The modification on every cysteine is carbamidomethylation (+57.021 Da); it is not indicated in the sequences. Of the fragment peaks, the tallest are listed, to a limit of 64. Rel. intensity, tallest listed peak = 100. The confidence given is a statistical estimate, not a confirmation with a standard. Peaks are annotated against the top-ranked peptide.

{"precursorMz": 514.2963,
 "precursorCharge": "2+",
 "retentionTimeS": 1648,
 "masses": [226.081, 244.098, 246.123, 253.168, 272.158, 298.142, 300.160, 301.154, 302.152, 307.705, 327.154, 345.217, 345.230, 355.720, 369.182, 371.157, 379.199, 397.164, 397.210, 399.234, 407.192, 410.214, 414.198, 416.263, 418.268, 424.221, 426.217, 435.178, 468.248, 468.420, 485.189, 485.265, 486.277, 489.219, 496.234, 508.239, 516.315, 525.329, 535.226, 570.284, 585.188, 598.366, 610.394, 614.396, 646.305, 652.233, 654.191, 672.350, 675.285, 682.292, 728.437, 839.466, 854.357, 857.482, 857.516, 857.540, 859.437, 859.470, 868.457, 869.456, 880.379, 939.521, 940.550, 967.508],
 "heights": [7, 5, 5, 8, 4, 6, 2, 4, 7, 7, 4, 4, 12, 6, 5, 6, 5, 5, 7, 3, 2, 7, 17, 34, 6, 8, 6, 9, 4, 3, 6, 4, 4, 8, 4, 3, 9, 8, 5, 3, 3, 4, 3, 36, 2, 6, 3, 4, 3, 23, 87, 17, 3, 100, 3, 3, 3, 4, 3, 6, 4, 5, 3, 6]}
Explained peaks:
mz,ion
345.230,y3
416.263,y4
614.396,y6
307.705,y6 2+
728.437,y7
857.482,y8
300.160,b3
414.198,b4
399.234,y4-NH3
839.466,y8-H2O
939.521,y9-NH3
397.164,b4-NH3
496.234,b5-NH3
272.158,a3
Likeliest peptide: AVENVVAGLR
How sure: 99%
Formula: C44H78N14O14 | Precursor error: -4.0 ppm | Cleavages seen: 5 of 9 | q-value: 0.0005 | From protein: DNA polymerase III subunit alpha (dnaE1, B8GWS6) | Protein positions: 1064-1073 | Protein's organism: Caulobacter vibrioides | Measured neutral mass: 1026.578 Da | Residues whose order the peaks leave open: A1-V2, G8-R10

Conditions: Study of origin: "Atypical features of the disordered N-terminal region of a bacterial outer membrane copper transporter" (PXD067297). The sample derives from Caulobacter vibrioides NA1000. The sample: strain: NA1000; medium: PYE. Proteolytic enzyme: trypsin. The data come from timsTOF Pro.